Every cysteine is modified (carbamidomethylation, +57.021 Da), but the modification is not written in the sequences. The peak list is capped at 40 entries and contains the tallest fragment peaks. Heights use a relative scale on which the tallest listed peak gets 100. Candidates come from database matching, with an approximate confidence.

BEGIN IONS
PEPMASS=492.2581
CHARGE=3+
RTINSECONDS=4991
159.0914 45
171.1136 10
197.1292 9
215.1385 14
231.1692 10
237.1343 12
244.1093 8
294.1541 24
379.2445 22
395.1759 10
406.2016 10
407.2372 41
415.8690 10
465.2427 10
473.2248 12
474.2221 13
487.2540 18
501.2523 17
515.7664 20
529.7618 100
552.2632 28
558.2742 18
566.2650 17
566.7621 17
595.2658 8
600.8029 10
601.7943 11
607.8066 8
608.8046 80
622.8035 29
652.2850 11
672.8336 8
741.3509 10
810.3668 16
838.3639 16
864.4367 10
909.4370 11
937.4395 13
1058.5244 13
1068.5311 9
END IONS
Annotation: immonium W 159.0914, b2 171.1136, y2 231.1692, internal GVH 294.1541, a4 379.2445, b4 407.2372, b9++ 501.2523, b10++ 529.7618, internal PLSCH 595.2658, b11++ 622.8035, internal PLSCHG 652.2850, b8 864.4367, b10 1058.5244, y9 1068.5311
Putative peptide: LGVHPLSCHGWVL, high, 98%
Chemical formula: C68H103N19O16S | Monoisotopic mass: 1473.7551 Da | Cleavages seen: 6 of 12 | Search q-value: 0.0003

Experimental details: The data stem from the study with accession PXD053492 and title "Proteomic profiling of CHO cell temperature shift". Sample: Cricetulus griseus. Conditions of this sample: strain: CHO-K1 (monoclonal antibody producing); material: cells; medium: SFM-II; treatment: temperature shift to 31 °C. Proteins were cut into peptides with trypsin. MS/MS on Orbitrap Eclipse, fragmentation by HCD.